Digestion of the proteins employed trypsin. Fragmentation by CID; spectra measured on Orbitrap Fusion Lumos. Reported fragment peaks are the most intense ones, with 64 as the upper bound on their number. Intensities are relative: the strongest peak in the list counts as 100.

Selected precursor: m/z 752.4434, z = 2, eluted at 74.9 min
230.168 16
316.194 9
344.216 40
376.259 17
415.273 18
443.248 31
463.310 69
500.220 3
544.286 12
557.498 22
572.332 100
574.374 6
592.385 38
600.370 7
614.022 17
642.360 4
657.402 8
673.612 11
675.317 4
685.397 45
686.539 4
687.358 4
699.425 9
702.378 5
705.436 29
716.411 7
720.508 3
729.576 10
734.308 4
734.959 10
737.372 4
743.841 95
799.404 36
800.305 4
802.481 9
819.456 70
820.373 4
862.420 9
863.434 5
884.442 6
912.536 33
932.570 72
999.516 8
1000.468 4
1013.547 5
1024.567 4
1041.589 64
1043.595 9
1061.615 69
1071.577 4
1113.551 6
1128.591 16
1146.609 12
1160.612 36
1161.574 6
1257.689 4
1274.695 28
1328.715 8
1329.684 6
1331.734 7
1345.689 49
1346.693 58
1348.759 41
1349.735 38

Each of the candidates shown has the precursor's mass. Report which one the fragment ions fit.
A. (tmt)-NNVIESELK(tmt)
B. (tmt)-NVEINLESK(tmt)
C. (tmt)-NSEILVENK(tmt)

B
b and y ions with a match: 3 for A, 11 for B and 2 for C.

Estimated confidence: high, 99%
Matched peaks: 230.168 intact tag, 344.216 b1, 463.310 y2, 572.332 b3, 685.397 b4, 705.436 y4, 802.481 y5-NH3, 819.456 y5, 912.536 b6, 932.570 y6, 1024.567 b7-NH3, 1041.589 b7, 1043.595 y7-H2O, 1061.615 y7, 1128.591 b8